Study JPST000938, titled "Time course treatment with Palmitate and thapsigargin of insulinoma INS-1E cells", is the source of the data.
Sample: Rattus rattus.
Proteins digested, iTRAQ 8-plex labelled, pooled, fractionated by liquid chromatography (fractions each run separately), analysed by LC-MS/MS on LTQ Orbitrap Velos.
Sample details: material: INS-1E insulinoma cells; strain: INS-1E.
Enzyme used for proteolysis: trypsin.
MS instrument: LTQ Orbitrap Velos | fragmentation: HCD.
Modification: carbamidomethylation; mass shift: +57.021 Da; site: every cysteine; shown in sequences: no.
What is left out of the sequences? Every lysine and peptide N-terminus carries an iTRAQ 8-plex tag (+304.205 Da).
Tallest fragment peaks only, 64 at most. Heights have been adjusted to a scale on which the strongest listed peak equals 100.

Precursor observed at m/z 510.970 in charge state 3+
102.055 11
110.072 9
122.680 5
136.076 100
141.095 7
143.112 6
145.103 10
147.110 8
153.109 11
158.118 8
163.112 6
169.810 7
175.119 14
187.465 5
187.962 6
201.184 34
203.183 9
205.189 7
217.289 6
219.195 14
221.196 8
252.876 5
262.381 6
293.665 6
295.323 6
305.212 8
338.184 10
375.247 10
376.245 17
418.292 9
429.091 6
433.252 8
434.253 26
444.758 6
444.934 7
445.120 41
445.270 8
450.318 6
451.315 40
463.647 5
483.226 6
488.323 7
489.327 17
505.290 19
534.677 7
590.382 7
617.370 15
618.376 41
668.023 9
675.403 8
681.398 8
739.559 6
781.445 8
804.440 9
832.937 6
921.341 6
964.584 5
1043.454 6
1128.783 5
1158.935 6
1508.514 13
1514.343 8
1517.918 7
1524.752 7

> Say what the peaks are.
102.055 Imm-E; 136.076 Imm-Y; 305.212 cleaved tag; 434.253 b1; 451.315 y1; 505.290 b2; 590.382 a3; 618.376 b3; 675.403 b4; 804.440 b5

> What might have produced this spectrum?
EALGEYLK (confidence 99%)

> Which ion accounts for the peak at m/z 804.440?
m/z 804.440 corresponds to b5, i.e. the first 5 residues (EALGE), charge 1+.

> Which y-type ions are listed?
y1.

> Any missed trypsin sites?
Missed sites: 0.